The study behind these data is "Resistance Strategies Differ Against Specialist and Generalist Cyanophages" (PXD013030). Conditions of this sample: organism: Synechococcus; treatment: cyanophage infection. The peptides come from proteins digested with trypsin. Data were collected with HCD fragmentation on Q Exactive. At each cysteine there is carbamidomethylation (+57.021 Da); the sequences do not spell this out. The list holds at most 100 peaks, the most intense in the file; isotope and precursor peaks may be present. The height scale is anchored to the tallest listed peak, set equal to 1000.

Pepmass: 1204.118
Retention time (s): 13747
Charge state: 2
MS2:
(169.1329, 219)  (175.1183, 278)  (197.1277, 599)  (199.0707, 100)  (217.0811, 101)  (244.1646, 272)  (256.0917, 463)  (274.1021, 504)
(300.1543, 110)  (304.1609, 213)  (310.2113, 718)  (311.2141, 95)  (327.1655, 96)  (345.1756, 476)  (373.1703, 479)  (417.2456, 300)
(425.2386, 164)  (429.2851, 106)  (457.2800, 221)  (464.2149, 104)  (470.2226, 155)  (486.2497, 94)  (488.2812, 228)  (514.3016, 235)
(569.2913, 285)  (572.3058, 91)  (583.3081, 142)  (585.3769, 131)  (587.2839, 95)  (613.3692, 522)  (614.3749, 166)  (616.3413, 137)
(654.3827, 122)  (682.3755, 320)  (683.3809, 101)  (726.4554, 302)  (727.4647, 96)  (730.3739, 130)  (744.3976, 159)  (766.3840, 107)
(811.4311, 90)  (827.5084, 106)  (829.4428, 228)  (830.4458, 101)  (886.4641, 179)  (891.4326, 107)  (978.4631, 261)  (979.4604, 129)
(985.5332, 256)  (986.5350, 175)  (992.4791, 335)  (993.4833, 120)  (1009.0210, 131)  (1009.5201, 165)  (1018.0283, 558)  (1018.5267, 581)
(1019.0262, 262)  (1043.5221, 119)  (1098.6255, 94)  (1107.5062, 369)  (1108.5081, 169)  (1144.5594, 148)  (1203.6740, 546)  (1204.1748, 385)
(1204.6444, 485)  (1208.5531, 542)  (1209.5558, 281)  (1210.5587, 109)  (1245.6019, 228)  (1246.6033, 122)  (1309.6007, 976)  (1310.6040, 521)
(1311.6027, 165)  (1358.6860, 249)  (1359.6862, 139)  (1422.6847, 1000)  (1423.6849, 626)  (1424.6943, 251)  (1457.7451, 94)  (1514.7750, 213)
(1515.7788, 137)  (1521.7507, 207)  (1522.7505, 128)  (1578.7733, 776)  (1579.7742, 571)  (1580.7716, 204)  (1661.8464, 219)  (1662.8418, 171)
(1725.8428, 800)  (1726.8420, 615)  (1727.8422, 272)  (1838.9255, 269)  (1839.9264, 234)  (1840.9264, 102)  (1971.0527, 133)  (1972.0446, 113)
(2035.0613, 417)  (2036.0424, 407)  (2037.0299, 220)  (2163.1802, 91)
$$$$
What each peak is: 175.1183 is y1, 304.1609 is y2, 417.2456 is y3, 488.2812 is y4, 616.3413 is y5, 744.3976 is y6, 891.4326 is y7, 992.4791 is y8, 1107.5062 is y9, 1208.5531 is y10, 1309.6007 is y11, 1422.6847 is y12, 1521.7507 is y13, 1578.7733 is y14, 1725.8428 is y15, 1838.9255 is y16, 2035.0613 is y18, 1018.0283 is y18^2, 217.0811 is b2, 274.1021 is b3, 373.1703 is b4, 470.2226 is b5, 569.2913 is b6, 682.3755 is b7, 829.4428 is b8, 886.4641 is b9, 985.5332 is b10, 1098.6255 is b11, 1144.5594 is y10-CH4SO, 1245.6019 is y11-CH4SO, 1358.6860 is y12-CH4SO, 1457.7451 is y13-CH4SO, 1514.7750 is y14-CH4SO, 1661.8464 is y15-CH4SO, 1971.0527 is y18-CH4SO, 1009.0210 is y18-H2O^2, 199.0707 is b2-H2O, 256.0917 is b3-H2O, 811.4311 is b8-H2O, 345.1756 is a4, 654.3827 is a7, 169.1329 is internal-VP-CO, 197.1277 is internal-VP, 310.2113 is internal-PVI, 457.2800 is internal-PVIF, 514.3016 is internal-PVIFG, 613.3692 is internal-PVIFGV, 311.2141 is internal-PVI 13C, 614.3749 is internal-PVIFGV 13C, 683.3809 is b7 13C, 830.4458 is b8 13C, 986.5350 is b10 13C, 993.4833 is y8 13C, 1009.5201 is y18-H2O^2 13C, 1018.5267 is y18^2 13C, 1019.0262 is y18^2 13C2, 1108.5081 is y9 13C, 1209.5558 is y10 13C, 1210.5587 is y10 13C2, 1246.6033 is y11-CH4SO 13C, 1310.6040 is y11 13C, 1311.6027 is y11 13C2, 1359.6862 is y12-CH4SO 13C, 1423.6849 is y12 13C, 1424.6943 is y12 13C2, 1515.7788 is y14-CH4SO 13C, 1522.7505 is y13 13C, 1579.7742 is y14 13C, 1580.7716 is y14 13C2, 1662.8418 is y15-CH4SO 13C, 1726.8420 is y15 13C, 1727.8422 is y15 13C2, 1839.9264 is y16 13C, 1840.9264 is y16 13C2, 1972.0446 is y18-CH4SO 13C
Assignment: DTGVPVIFGVLTTDTM(ox)QQALER
ID confidence: 55%
Other contenders: ESGVPVIFGVLTTDTM(ox)QQALER (prob. 30%)
More than one sequence is compatible with the scan.